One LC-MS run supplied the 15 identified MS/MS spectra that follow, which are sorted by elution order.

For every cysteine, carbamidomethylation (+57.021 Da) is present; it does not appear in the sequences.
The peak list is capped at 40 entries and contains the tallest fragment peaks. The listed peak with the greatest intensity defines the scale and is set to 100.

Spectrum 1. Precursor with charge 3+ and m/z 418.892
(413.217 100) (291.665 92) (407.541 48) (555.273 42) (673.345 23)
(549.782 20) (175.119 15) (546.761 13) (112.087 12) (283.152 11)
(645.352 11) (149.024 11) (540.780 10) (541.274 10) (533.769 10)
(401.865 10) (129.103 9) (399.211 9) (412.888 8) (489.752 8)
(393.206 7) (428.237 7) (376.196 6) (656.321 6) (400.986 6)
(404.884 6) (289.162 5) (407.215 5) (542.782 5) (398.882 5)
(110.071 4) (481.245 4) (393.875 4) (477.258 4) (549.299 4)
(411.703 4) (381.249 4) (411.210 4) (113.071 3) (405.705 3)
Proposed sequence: KMRQEHRNR
Match confidence: firm, 99%
Interpreted peaks:
(413.217 100)(precursor-NH3 3+) (291.665 92)(y4 2+) (407.541 48)(unknown) (555.273 42)(y8-NH3 2+) (673.345 23)(b5)
(549.782 20)(unknown) (175.119 15)(y1) (546.761 13)(unknown) (112.087 12)(immonium R-NH3) (283.152 11)(y4-NH3 2+)
(645.352 11)(a5) (149.024 11)(unknown) (540.780 10)(b8 2+) (541.274 10)(unknown) (533.769 10)(unknown)
(401.865 10)(unknown) (129.103 9)(unknown) (399.211 9)(unknown) (412.888 8)(precursor-H2O 3+) (489.752 8)(y7-NH3 2+)
(393.206 7)(unknown) (428.237 7)(y3-NH3) (376.196 6)(y8 3+) (656.321 6)(b5-NH3) (400.986 6)(unknown)
(404.884 6)(unknown) (289.162 5)(y2) (407.215 5)(unknown) (542.782 5)(unknown) (398.882 5)(unknown)
(110.071 4)(immonium H) (481.245 4)(unknown) (393.875 4)(unknown) (477.258 4)(unknown) (549.299 4)(unknown)
(411.703 4)(y6-NH3 2+) (381.249 4)(unknown) (411.210 4)(y6-H2O 2+) (113.071 3)(unknown) (405.705 3)(b6 2+)

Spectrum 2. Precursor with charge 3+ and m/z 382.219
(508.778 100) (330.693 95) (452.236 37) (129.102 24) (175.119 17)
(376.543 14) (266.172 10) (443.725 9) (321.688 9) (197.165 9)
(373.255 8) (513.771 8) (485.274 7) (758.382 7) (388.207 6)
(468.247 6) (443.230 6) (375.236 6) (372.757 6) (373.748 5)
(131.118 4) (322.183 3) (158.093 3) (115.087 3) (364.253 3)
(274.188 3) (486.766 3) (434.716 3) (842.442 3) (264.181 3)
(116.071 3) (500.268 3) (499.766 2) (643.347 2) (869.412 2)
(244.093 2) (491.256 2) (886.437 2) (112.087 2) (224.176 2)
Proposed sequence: KLQDERTVR
Match confidence: firm, 99%
Interpreted peaks:
(508.778 100)(y8 2+) (330.693 95)(y5 2+) (452.236 37)(y7 2+) (129.102 24)(unknown) (175.119 17)(y1)
(376.543 14)(precursor-NH3 3+) (266.172 10)(y4 2+) (443.725 9)(y7-NH3 2+) (321.688 9)(y5-H2O 2+) (197.165 9)(unknown)
(373.255 8)(unknown) (513.771 8)(unknown) (485.274 7)(b4) (758.382 7)(y6-NH3) (388.207 6)(y6 2+)
(468.247 6)(b4-NH3) (443.230 6)(y7-H2O 2+) (375.236 6)(y3) (372.757 6)(unknown) (373.748 5)(unknown)
(131.118 4)(unknown) (322.183 3)(y5-NH3 2+) (158.093 3)(y1-NH3) (115.087 3)(unknown) (364.253 3)(unknown)
(274.188 3)(y2) (486.766 3)(unknown) (434.716 3)(unknown) (842.442 3)(unknown) (264.181 3)(unknown)
(116.071 3)(unknown) (500.268 3)(y8-NH3 2+) (499.766 2)(unknown) (643.347 2)(y5-NH3) (869.412 2)(unknown)
(244.093 2)(internal QD) (491.256 2)(unknown) (886.437 2)(y7-NH3) (112.087 2)(immonium R-NH3) (224.176 2)(b2-H2O)

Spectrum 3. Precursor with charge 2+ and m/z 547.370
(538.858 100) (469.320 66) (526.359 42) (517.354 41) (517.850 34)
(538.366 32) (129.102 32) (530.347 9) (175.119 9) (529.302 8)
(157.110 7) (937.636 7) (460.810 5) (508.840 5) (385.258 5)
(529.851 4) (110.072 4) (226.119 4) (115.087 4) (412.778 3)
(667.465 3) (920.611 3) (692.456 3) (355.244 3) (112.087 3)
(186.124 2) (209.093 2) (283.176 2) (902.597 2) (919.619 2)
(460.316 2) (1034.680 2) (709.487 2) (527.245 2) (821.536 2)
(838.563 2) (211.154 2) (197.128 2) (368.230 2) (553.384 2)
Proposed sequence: RVIAIRPIR
Match confidence: firm, 99%
Interpreted peaks:
(538.858 100)(precursor-NH3 2+) (469.320 66)(y8 2+) (526.359 42)(unknown) (517.354 41)(unknown) (517.850 34)(unknown)
(538.366 32)(precursor-H2O 2+) (129.102 32)(unknown) (530.347 9)(unknown) (175.119 9)(y1) (529.302 8)(unknown)
(157.110 7)(y1-H2O) (937.636 7)(y8) (460.810 5)(y8-NH3 2+) (508.840 5)(unknown) (385.258 5)(y3)
(529.851 4)(unknown) (110.072 4)(unknown) (226.119 4)(unknown) (115.087 4)(unknown) (412.778 3)(unknown)
(667.465 3)(unknown) (920.611 3)(y8-NH3) (692.456 3)(b6-NH3) (355.244 3)(b6 2+) (112.087 3)(immonium R-NH3)
(186.124 2)(unknown) (209.093 2)(unknown) (283.176 2)(unknown) (902.597 2)(b8-NH3) (919.619 2)(b8)
(460.316 2)(b8 2+) (1034.680 2)(unknown) (709.487 2)(b6) (527.245 2)(unknown) (821.536 2)(y7-NH3)
(838.563 2)(y7) (211.154 2)(unknown) (197.128 2)(unknown) (368.230 2)(y3-NH3) (553.384 2)(b5)

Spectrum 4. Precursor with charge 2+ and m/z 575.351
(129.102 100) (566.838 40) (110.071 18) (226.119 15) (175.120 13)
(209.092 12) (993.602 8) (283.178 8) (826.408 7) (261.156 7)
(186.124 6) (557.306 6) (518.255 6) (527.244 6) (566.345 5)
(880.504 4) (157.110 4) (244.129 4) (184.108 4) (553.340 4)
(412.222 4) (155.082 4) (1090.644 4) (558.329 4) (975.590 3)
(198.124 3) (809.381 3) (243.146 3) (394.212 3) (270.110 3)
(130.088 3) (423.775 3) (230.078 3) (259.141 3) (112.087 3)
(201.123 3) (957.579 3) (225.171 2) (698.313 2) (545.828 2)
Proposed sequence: RLMKVFVTR
Match confidence: good, 90%
Interpreted peaks:
(129.102 100)(unknown) (566.838 40)(precursor-NH3 2+) (110.071 18)(unknown) (226.119 15)(unknown) (175.120 13)(y1)
(209.092 12)(unknown) (993.602 8)(y8) (283.178 8)(unknown) (826.408 7)(unknown) (261.156 7)(unknown)
(186.124 6)(unknown) (557.306 6)(unknown) (518.255 6)(unknown) (527.244 6)(unknown) (566.345 5)(precursor-H2O 2+)
(880.504 4)(y7) (157.110 4)(y1-H2O) (244.129 4)(unknown) (184.108 4)(unknown) (553.340 4)(unknown)
(412.222 4)(unknown) (155.082 4)(unknown) (1090.644 4)(unknown) (558.329 4)(unknown) (975.590 3)(b8)
(198.124 3)(unknown) (809.381 3)(unknown) (243.146 3)(unknown) (394.212 3)(unknown) (270.110 3)(unknown)
(130.088 3)(unknown) (423.775 3)(unknown) (230.078 3)(unknown) (259.141 3)(y2-NH3) (112.087 3)(immonium R-NH3)
(201.123 3)(unknown) (957.579 3)(b8-H2O) (225.171 2)(unknown) (698.313 2)(unknown) (545.828 2)(unknown)

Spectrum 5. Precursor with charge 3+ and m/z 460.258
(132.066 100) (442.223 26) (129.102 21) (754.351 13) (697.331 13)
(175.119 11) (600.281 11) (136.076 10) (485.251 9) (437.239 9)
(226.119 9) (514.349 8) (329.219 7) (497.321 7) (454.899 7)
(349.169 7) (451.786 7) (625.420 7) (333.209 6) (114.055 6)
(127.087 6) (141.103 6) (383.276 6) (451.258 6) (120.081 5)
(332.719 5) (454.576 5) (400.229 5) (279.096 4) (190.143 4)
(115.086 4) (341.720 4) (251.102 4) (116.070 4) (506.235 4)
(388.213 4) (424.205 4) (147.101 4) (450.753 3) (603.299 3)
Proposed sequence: RILNKGPDYFR
Match confidence: firm, 99%
Interpreted peaks:
(132.066 100)(unknown) (442.223 26)(unknown) (129.102 21)(unknown) (754.351 13)(y6) (697.331 13)(y5)
(175.119 11)(y1) (600.281 11)(y4) (136.076 10)(immonium Y) (485.251 9)(y3) (437.239 9)(unknown)
(226.119 9)(unknown) (514.349 8)(unknown) (329.219 7)(unknown) (497.321 7)(b4) (454.899 7)(unknown)
(349.169 7)(y5 2+) (451.786 7)(unknown) (625.420 7)(b5) (333.209 6)(b6-NH3 2+) (114.055 6)(unknown)
(127.087 6)(b2-NH3 2+) (141.103 6)(unknown) (383.276 6)(b3) (451.258 6)(unknown) (120.081 5)(immonium F)
(332.719 5)(b6-H2O 2+) (454.576 5)(precursor-NH3 3+) (400.229 5)(unknown) (279.096 4)(unknown) (190.143 4)(unknown)
(115.086 4)(unknown) (341.720 4)(b6 2+) (251.102 4)(unknown) (116.070 4)(unknown) (506.235 4)(unknown)
(388.213 4)(unknown) (424.205 4)(unknown) (147.101 4)(unknown) (450.753 3)(unknown) (603.299 3)(unknown)

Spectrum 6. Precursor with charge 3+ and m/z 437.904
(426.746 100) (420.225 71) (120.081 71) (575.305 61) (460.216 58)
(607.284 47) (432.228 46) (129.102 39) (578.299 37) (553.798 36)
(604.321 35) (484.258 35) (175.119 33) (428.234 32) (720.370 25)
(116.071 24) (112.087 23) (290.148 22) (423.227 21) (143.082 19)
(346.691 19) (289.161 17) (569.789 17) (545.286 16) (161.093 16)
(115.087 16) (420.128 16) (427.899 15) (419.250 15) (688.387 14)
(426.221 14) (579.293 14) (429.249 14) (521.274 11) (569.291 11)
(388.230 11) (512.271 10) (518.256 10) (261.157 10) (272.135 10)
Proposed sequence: STRDFLFRNR
Match confidence: firm, 99%
Interpreted peaks:
(426.746 100)(y6 2+) (420.225 71)(unknown) (120.081 71)(immonium F) (575.305 61)(y4-NH3) (460.216 58)(b4)
(607.284 47)(b5) (432.228 46)(precursor-NH3 3+) (129.102 39)(unknown) (578.299 37)(unknown) (553.798 36)(y8-NH3 2+)
(604.321 35)(y9-NH3 2+) (484.258 35)(y7 2+) (175.119 33)(y1) (428.234 32)(y3-NH3) (720.370 25)(b6)
(116.071 24)(unknown) (112.087 23)(immonium R-NH3) (290.148 22)(unknown) (423.227 21)(unknown) (143.082 19)(unknown)
(346.691 19)(unknown) (289.161 17)(y2) (569.789 17)(unknown) (545.286 16)(unknown) (161.093 16)(a2)
(115.087 16)(unknown) (420.128 16)(unknown) (427.899 15)(unknown) (419.250 15)(unknown) (688.387 14)(y5-NH3)
(426.221 14)(unknown) (579.293 14)(a5) (429.249 14)(unknown) (521.274 11)(unknown) (569.291 11)(b9 2+)
(388.230 11)(unknown) (512.271 10)(b8 2+) (518.256 10)(unknown) (261.157 10)(unknown) (272.135 10)(y2-NH3)

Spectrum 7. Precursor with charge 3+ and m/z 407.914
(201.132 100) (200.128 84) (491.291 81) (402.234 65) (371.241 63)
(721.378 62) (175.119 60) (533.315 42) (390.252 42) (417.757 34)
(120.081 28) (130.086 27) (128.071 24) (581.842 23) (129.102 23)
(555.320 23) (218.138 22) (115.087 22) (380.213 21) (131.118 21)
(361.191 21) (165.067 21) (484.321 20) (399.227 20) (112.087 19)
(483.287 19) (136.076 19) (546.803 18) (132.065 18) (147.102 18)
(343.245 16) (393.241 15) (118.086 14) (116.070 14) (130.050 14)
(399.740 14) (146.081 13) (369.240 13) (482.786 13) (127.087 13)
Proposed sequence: RTLIPRYFR
Match confidence: firm, 99%
Interpreted peaks:
(201.132 100)(unknown) (200.128 84)(unknown) (491.291 81)(unknown) (402.234 65)(precursor-NH3 3+) (371.241 63)(b3)
(721.378 62)(y5-NH3) (175.119 60)(y1) (533.315 42)(y8 2+) (390.252 42)(unknown) (417.757 34)(unknown)
(120.081 28)(immonium F) (130.086 27)(unknown) (128.071 24)(unknown) (581.842 23)(unknown) (129.102 23)(unknown)
(555.320 23)(unknown) (218.138 22)(unknown) (115.087 22)(unknown) (380.213 21)(unknown) (131.118 21)(unknown)
(361.191 21)(y5-NH3 2+) (165.067 21)(unknown) (484.321 20)(b4) (399.227 20)(unknown) (112.087 19)(immonium R-NH3)
(483.287 19)(unknown) (136.076 19)(immonium Y) (546.803 18)(unknown) (132.065 18)(unknown) (147.102 18)(unknown)
(343.245 16)(a3) (393.241 15)(unknown) (118.086 14)(unknown) (116.070 14)(unknown) (130.050 14)(unknown)
(399.740 14)(unknown) (146.081 13)(unknown) (369.240 13)(b6 2+) (482.786 13)(y7 2+) (127.087 13)(unknown)

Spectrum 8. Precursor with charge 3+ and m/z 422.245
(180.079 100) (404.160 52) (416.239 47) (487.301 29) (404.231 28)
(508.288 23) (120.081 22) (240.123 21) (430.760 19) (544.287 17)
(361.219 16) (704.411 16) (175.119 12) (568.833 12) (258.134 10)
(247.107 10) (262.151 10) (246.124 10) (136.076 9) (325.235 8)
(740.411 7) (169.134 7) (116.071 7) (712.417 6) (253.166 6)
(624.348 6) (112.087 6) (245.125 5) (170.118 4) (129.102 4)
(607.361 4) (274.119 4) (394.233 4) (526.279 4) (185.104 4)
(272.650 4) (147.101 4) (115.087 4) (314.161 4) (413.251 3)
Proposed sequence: QYIRPVFVSR
Match confidence: firm, 99%
Interpreted peaks:
(180.079 100)(unknown) (404.160 52)(unknown) (416.239 47)(precursor-H2O 3+) (487.301 29)(y8 2+) (404.231 28)(unknown)
(508.288 23)(y4) (120.081 22)(immonium F) (240.123 21)(unknown) (430.760 19)(y7 2+) (544.287 17)(b4-NH3)
(361.219 16)(y3) (704.411 16)(y6) (175.119 12)(y1) (568.833 12)(y9 2+) (258.134 10)(unknown)
(247.107 10)(unknown) (262.151 10)(y2) (246.124 10)(unknown) (136.076 9)(immonium Y) (325.235 8)(unknown)
(740.411 7)(b6-NH3) (169.134 7)(unknown) (116.071 7)(unknown) (712.417 6)(unknown) (253.166 6)(unknown)
(624.348 6)(unknown) (112.087 6)(immonium R-NH3) (245.125 5)(y2-NH3) (170.118 4)(unknown) (129.102 4)(unknown)
(607.361 4)(y5) (274.119 4)(b2-H2O) (394.233 4)(unknown) (526.279 4)(unknown) (185.104 4)(unknown)
(272.650 4)(b4-NH3 2+) (147.101 4)(unknown) (115.087 4)(unknown) (314.161 4)(unknown) (413.251 3)(unknown)

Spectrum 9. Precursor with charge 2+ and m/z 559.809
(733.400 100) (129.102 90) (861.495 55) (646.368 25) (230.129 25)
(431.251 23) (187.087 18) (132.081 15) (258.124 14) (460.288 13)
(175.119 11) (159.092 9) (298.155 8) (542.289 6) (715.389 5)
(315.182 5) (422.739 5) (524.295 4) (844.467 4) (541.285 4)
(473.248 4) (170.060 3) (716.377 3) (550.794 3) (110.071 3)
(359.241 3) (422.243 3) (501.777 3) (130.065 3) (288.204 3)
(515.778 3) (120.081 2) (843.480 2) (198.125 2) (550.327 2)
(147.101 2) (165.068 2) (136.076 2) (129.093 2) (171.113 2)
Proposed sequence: AWKSWTALR
Match confidence: firm, 99%
Interpreted peaks:
(733.400 100)(y6) (129.102 90)(unknown) (861.495 55)(y7) (646.368 25)(y5) (230.129 25)(a2)
(431.251 23)(y7 2+) (187.087 18)(unknown) (132.081 15)(unknown) (258.124 14)(b2) (460.288 13)(y4)
(175.119 11)(y1) (159.092 9)(immonium W) (298.155 8)(unknown) (542.289 6)(unknown) (715.389 5)(y6-H2O)
(315.182 5)(internal WK) (422.739 5)(y7-NH3 2+) (524.295 4)(y8 2+) (844.467 4)(y7-NH3) (541.285 4)(unknown)
(473.248 4)(b4) (170.060 3)(unknown) (716.377 3)(y6-NH3) (550.794 3)(unknown) (110.071 3)(unknown)
(359.241 3)(y3) (422.243 3)(y7-H2O 2+) (501.777 3)(unknown) (130.065 3)(unknown) (288.204 3)(y2)
(515.778 3)(y8-NH3 2+) (120.081 2)(unknown) (843.480 2)(y7-H2O) (198.125 2)(unknown) (550.327 2)(unknown)
(147.101 2)(unknown) (165.068 2)(unknown) (136.076 2)(unknown) (129.093 2)(unknown) (171.113 2)(unknown)

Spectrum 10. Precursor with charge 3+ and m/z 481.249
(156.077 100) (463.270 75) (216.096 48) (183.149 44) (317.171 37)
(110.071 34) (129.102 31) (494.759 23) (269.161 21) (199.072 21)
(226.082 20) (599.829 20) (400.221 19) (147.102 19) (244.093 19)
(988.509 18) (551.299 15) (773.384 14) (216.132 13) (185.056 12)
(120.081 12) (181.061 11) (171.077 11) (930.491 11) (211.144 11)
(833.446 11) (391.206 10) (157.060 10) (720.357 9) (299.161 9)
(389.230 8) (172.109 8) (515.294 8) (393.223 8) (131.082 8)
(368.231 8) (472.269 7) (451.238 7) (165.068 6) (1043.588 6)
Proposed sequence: NEPISKEEFVIH
Match confidence: firm, 99%
Interpreted peaks:
(156.077 100)(y1) (463.270 75)(unknown) (216.096 48)(a2) (183.149 44)(internal PI-CO) (317.171 37)(unknown)
(110.071 34)(immonium H) (129.102 31)(unknown) (494.759 23)(y8 2+) (269.161 21)(y2) (199.072 21)(unknown)
(226.082 20)(b2-H2O) (599.829 20)(y10 2+) (400.221 19)(y10 3+) (147.102 19)(unknown) (244.093 19)(b2)
(988.509 18)(y8) (551.299 15)(y9 2+) (773.384 14)(y6) (216.132 13)(unknown) (185.056 12)(unknown)
(120.081 12)(immonium F) (181.061 11)(unknown) (171.077 11)(unknown) (930.491 11)(unknown) (211.144 11)(internal PI)
(833.446 11)(unknown) (391.206 10)(unknown) (157.060 10)(unknown) (720.357 9)(unknown) (299.161 9)(unknown)
(389.230 8)(unknown) (172.109 8)(unknown) (515.294 8)(y4) (393.223 8)(unknown) (131.082 8)(unknown)
(368.231 8)(y3) (472.269 7)(unknown) (451.238 7)(y7 2+) (165.068 6)(unknown) (1043.588 6)(unknown)

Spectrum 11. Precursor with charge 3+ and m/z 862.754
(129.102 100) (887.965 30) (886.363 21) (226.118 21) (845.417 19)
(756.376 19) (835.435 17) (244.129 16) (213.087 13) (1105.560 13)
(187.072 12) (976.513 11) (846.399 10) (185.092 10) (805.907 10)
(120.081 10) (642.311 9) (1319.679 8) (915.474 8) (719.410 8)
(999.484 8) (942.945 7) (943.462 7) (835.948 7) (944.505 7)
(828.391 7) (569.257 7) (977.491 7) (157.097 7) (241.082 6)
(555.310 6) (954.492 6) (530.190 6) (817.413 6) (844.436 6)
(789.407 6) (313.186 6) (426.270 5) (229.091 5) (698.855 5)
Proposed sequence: SPKLEGGKGDQADLDVNCLQNNLT
Match confidence: good, 90%
Interpreted peaks:
(129.102 100)(unknown) (887.965 30)(unknown) (886.363 21)(unknown) (226.118 21)(unknown) (845.417 19)(unknown)
(756.376 19)(b15 2+) (835.435 17)(unknown) (244.129 16)(unknown) (213.087 13)(unknown) (1105.560 13)(unknown)
(187.072 12)(unknown) (976.513 11)(unknown) (846.399 10)(unknown) (185.092 10)(b2) (805.907 10)(b16 2+)
(120.081 10)(unknown) (642.311 9)(b13 2+) (1319.679 8)(unknown) (915.474 8)(unknown) (719.410 8)(unknown)
(999.484 8)(b19 2+) (942.945 7)(b18 2+) (943.462 7)(unknown) (835.948 7)(unknown) (944.505 7)(unknown)
(828.391 7)(unknown) (569.257 7)(unknown) (977.491 7)(unknown) (157.097 7)(b3 2+) (241.082 6)(unknown)
(555.310 6)(b5) (954.492 6)(unknown) (530.190 6)(unknown) (817.413 6)(unknown) (844.436 6)(unknown)
(789.407 6)(unknown) (313.186 6)(b3) (426.270 5)(b4) (229.091 5)(unknown) (698.855 5)(b14 2+)

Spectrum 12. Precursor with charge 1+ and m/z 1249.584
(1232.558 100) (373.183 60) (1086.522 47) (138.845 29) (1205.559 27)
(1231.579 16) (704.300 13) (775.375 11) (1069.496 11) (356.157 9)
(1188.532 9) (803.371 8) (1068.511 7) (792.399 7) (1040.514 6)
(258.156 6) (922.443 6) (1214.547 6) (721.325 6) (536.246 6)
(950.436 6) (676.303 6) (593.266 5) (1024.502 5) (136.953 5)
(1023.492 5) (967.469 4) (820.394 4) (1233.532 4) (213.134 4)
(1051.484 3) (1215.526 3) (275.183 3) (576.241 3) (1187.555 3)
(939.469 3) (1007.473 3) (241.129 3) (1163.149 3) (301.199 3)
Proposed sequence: RTDYGQVFTY
Match confidence: firm, 99%
Interpreted peaks:
(1232.558 100)(precursor-NH3) (373.183 60)(b3) (1086.522 47)(unknown) (138.845 29)(unknown) (1205.559 27)(unknown)
(1231.579 16)(precursor-H2O) (704.300 13)(b6-NH3) (775.375 11)(unknown) (1069.496 11)(unknown) (356.157 9)(unknown)
(1188.532 9)(unknown) (803.371 8)(b7-NH3) (1068.511 7)(b9) (792.399 7)(a7) (1040.514 6)(a9)
(258.156 6)(b2) (922.443 6)(unknown) (1214.547 6)(unknown) (721.325 6)(b6) (536.246 6)(b4)
(950.436 6)(b8-NH3) (676.303 6)(unknown) (593.266 5)(b5) (1024.502 5)(unknown) (136.953 5)(unknown)
(1023.492 5)(unknown) (967.469 4)(b8) (820.394 4)(b7) (1233.532 4)(unknown) (213.134 4)(unknown)
(1051.484 3)(b9-NH3) (1215.526 3)(unknown) (275.183 3)(unknown) (576.241 3)(b5-NH3) (1187.555 3)(unknown)
(939.469 3)(a8) (1007.473 3)(unknown) (241.129 3)(unknown) (1163.149 3)(unknown) (301.199 3)(unknown)

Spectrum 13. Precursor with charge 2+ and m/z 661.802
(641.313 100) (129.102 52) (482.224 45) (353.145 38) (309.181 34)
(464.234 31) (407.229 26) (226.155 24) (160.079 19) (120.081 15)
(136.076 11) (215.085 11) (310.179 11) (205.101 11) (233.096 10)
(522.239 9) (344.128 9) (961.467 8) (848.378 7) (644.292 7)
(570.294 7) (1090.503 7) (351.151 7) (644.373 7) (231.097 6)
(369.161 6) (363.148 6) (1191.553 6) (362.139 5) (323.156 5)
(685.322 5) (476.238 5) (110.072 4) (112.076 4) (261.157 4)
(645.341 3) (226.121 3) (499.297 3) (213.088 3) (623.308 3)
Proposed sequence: MTELYDYPKY
Match confidence: firm, 99%
Interpreted peaks:
(641.313 100)(unknown) (129.102 52)(unknown) (482.224 45)(unknown) (353.145 38)(unknown) (309.181 34)(unknown)
(464.234 31)(unknown) (407.229 26)(y3) (226.155 24)(unknown) (160.079 19)(unknown) (120.081 15)(unknown)
(136.076 11)(immonium Y) (215.085 11)(b2-H2O) (310.179 11)(y2) (205.101 11)(a2) (233.096 10)(b2)
(522.239 9)(unknown) (344.128 9)(b3-H2O) (961.467 8)(y7) (848.378 7)(y6) (644.292 7)(unknown)
(570.294 7)(y4) (1090.503 7)(y8) (351.151 7)(unknown) (644.373 7)(unknown) (231.097 6)(unknown)
(369.161 6)(unknown) (363.148 6)(unknown) (1191.553 6)(y9) (362.139 5)(b3) (323.156 5)(unknown)
(685.322 5)(y5) (476.238 5)(unknown) (110.072 4)(unknown) (112.076 4)(unknown) (261.157 4)(unknown)
(645.341 3)(unknown) (226.121 3)(unknown) (499.297 3)(unknown) (213.088 3)(unknown) (623.308 3)(unknown)

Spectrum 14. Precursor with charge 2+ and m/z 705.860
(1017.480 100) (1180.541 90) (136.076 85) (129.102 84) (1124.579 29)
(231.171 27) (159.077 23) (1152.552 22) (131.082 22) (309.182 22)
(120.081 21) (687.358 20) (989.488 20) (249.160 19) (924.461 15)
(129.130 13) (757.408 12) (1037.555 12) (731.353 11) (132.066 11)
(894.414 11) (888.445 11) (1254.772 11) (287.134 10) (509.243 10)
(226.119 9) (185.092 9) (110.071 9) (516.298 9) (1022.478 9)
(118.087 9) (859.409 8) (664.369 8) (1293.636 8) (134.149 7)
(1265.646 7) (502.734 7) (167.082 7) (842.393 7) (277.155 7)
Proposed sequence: SAQSLNRMEYIV
Match confidence: firm, 99%
Interpreted peaks:
(1017.480 100)(b9) (1180.541 90)(b10) (136.076 85)(immonium Y) (129.102 84)(unknown) (1124.579 29)(y9)
(231.171 27)(y2) (159.077 23)(b2) (1152.552 22)(a10) (131.082 22)(a2) (309.182 22)(unknown)
(120.081 21)(unknown) (687.358 20)(unknown) (989.488 20)(a9) (249.160 19)(internal YI-CO) (924.461 15)(y7)
(129.130 13)(unknown) (757.408 12)(unknown) (1037.555 12)(y8) (731.353 11)(unknown) (132.066 11)(unknown)
(894.414 11)(unknown) (888.445 11)(b8) (1254.772 11)(unknown) (287.134 10)(b3) (509.243 10)(b9 2+)
(226.119 9)(unknown) (185.092 9)(unknown) (110.071 9)(unknown) (516.298 9)(unknown) (1022.478 9)(unknown)
(118.087 9)(y1) (859.409 8)(unknown) (664.369 8)(unknown) (1293.636 8)(b11) (134.149 7)(unknown)
(1265.646 7)(unknown) (502.734 7)(unknown) (167.082 7)(unknown) (842.393 7)(unknown) (277.155 7)(internal YI)

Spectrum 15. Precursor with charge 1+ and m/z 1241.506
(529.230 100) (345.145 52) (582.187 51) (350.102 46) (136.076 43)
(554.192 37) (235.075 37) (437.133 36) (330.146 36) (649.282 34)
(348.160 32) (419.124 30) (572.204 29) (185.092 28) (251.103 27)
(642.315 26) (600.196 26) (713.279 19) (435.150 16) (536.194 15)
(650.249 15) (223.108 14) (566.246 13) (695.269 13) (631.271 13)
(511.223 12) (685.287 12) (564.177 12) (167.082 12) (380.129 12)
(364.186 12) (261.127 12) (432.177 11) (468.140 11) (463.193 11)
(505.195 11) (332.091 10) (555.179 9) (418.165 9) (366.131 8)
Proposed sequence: M[+15.9949]SDSYLPSYY
Match confidence: firm, 99%
Interpreted peaks:
(529.230 100)(y4) (345.145 52)(y2) (582.187 51)(b5-H2O) (350.102 46)(b3) (136.076 43)(immonium Y)
(554.192 37)(unknown) (235.075 37)(b2) (437.133 36)(b4) (330.146 36)(unknown) (649.282 34)(b6-CH4SO)
(348.160 32)(unknown) (419.124 30)(unknown) (572.204 29)(a5) (185.092 28)(internal PS) (251.103 27)(internal SY)
(642.315 26)(y5) (600.196 26)(b5) (713.279 19)(b6) (435.150 16)(unknown) (536.194 15)(unknown)
(650.249 15)(unknown) (223.108 14)(internal SY-CO) (566.246 13)(unknown) (695.269 13)(b6-H2O) (631.271 13)(unknown)
(511.223 12)(y4-H2O) (685.287 12)(a6) (564.177 12)(unknown) (167.082 12)(internal PS-H2O) (380.129 12)(unknown)
(364.186 12)(internal SYL) (261.127 12)(unknown) (432.177 11)(y3) (468.140 11)(unknown) (463.193 11)(unknown)
(505.195 11)(unknown) (332.091 10)(unknown) (555.179 9)(unknown) (418.165 9)(unknown) (366.131 8)(internal DSY)

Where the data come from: Source species: Homo sapiens. Cell pellets lysed in CHAPS buffer; HLA-I complexes immunoprecipitated with W6/32 on magnetic protein A beads; acid elution, C18 cleanup, stepwise acetonitrile fractions pooled into three pools; nanoLC C18 90-min gradient, Orbitrap Exploris 480 DDA, HCD. Sample conditions: strain: BT245; material: cells; genotype: H3K27M mutant (parental); health: diffuse midline glioma, H3K27-altered; treatment: untreated; medium: tumour stem medium; extract: HLA class I immunoprecipitation (W6/32). Take into account that no protease digestion was applied to these peptides. Mass spectrometer: Orbitrap Exploris 480. Fragmentation method: HCD.